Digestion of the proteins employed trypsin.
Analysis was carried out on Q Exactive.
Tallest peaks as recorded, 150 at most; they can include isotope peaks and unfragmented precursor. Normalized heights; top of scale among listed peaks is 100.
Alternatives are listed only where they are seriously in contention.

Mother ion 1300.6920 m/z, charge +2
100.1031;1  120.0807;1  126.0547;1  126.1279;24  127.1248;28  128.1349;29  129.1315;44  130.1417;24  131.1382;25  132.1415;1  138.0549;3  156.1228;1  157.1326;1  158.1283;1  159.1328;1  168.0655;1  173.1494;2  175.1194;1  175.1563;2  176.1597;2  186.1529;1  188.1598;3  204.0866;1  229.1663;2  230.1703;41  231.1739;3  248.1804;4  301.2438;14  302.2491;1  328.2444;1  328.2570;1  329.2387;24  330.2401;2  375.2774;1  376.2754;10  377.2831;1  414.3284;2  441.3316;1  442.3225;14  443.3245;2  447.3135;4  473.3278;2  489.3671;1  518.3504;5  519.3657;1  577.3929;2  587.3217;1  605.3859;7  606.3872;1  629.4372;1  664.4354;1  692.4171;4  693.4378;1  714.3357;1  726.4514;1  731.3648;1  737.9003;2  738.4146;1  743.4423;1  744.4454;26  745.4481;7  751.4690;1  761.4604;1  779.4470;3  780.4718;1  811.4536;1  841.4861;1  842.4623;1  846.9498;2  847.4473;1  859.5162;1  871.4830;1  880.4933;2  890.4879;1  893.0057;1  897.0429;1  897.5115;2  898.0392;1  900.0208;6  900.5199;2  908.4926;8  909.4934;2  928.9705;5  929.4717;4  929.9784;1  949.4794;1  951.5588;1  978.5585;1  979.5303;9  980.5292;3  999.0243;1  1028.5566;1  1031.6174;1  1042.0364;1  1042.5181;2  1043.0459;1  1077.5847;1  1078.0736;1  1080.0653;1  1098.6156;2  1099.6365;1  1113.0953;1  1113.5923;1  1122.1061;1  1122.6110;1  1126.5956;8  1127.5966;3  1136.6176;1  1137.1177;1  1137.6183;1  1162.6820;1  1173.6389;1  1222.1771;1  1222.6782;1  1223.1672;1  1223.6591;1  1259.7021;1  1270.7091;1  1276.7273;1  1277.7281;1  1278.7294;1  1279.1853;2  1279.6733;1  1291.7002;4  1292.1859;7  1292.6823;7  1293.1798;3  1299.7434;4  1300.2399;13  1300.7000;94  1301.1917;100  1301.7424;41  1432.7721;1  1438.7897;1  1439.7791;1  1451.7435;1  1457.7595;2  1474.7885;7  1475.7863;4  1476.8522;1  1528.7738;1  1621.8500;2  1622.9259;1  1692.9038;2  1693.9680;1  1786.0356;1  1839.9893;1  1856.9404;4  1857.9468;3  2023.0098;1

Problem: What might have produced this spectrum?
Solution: (tmt)-VLYSSEAFPTNFRDPEAAK(tmt)
Chance of being right: 99%

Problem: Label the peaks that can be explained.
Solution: 1301.1917 (p++ 13C); 1300.7000 (p++); 129.1315 (tag reporter); 230.1703 (whole tag); 128.1349 (tag reporter); 127.1248 (tag reporter); 744.4454 (y5); 131.1382 (tag reporter); 329.2387 (b1); 126.1279 (tag reporter); 130.1417 (tag reporter); 442.3225 (b2); 301.2438 (a1); 376.2754 (y1); 979.5303 (b7); 908.4926 (b6); 1126.5956 (b8); 605.3859 (b3); 1292.1859 (p-NH3++); 1474.7885 (y11); 1292.6823 (p-NH3++ 13C); 745.4481 (y5 13C); 928.9705 (b14++); 518.3504 (y3); 692.4171 (b4); 929.4717 (b14++ 13C); 1475.7863 (y11 13C); 447.3135 (y2); 1856.9404 (b14); 1293.1798 (p-NH3++ 13C2); 1127.5966 (b8 13C); 980.5292 (b7 13C); 779.4470 (b5); 231.1739 (whole tag 13C); 1857.9468 (b14 13C); 1692.9038 (y13); 880.4933 (a6); 846.9498 (y13++); 577.3929 (a3); 330.2401 (b1 13C); 1457.7595 (y11-NH3); 443.3245 (b2 13C); 1621.8500 (y12); 737.9003 (y11++); 909.4934 (b6 13C); 414.3284 (a2); 847.4473 (y13++ 13C); 890.4879 (b6-H2O); 606.3872 (b3 13C); 929.9784 (b14++ 13C2); 302.2491 (a1 13C); 132.1415 (tag reporter 13C); 120.0807 (Imm-F)

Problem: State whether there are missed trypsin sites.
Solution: Cleavage was missed after R13, for a total of 1.

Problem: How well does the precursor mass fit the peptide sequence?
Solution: Calculated m/z 1300.6917 implies an error of +0.2 ppm.

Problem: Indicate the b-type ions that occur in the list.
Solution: b1, b2, b3, b4, b5, b6, b7, b8 and b14.

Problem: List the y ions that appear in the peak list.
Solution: y1, y2, y3, y5, y11, y12 and y13.